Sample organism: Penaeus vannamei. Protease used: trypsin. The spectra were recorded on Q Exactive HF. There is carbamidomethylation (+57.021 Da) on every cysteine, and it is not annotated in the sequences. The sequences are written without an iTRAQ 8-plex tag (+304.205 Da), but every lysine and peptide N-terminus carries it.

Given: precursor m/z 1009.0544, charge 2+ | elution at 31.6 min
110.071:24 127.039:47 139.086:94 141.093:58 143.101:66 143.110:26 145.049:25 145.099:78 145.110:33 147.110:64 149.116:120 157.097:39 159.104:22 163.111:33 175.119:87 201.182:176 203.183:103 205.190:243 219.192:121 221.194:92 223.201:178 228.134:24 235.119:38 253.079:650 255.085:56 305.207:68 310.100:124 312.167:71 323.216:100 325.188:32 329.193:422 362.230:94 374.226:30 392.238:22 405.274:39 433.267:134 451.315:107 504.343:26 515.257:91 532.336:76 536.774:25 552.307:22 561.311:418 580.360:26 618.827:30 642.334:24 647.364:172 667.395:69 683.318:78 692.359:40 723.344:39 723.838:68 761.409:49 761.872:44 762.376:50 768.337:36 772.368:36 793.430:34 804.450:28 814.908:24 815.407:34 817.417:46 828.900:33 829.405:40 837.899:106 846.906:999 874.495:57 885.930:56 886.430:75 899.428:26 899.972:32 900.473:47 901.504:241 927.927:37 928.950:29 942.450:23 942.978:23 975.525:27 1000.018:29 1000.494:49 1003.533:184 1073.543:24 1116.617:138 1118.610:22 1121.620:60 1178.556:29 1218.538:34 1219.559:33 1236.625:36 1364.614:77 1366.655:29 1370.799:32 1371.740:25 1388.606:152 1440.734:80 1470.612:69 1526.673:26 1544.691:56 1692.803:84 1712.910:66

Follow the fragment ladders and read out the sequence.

The neutral mass of the precursor (m/z 1009.0544, 2+) is 2016.094 Da.

Series: y; read from: C-terminus; start: water plus a proton (19.018):
y1 451.315: +432.297 = K(+304.21)
y2 580.360: +129.045 = E
y3 667.395: +87.035 = S
y4 804.450: +137.055 = H
y5 901.504: +97.054 = P
MH+ - last y ion: 1115.60 = an unassigned stretch

Reading from the N-terminal end, the b series starts at a proton (1.007):
b1 362.230: +361.223 = G with the terminal +304.21
b2 433.267: +71.037 = A
b3 532.336: +99.069 = V
b4 647.364: +115.028 = D
b ion 761.409: +114.045 = a gap consistent with N, or G + G
b ion 874.495: +113.086 = L/I
b ion 1003.533: +129.038 = E
b ion 1116.617: +113.084 = L/I

These steps get as far as GAVD(114.045 Da)LELPHSEK, leaving the gaps open. L = Leu or Ile.

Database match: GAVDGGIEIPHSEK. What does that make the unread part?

The gap of 114.045 is GG, calculated 114.043.
Its calculated mass is 2016.110 Da, and the precursor gives 2016.094.

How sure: 0.99
Fragment ions:
- 110.071: immonium H
- 362.230: b(1)
- 405.274: a(2)
- 433.267: b(2)
- 451.315: y(1)
- 504.343: a(3)
- 532.336: b(3)
- 580.360: y(2)
- 647.364: b(4)
- 667.395: y(3)
- 761.409: b(6)
- 804.450: y(4)
- 874.495: b(7)
- 901.504: y(5)
- 1003.533: b(8)
- 1116.617: b(9)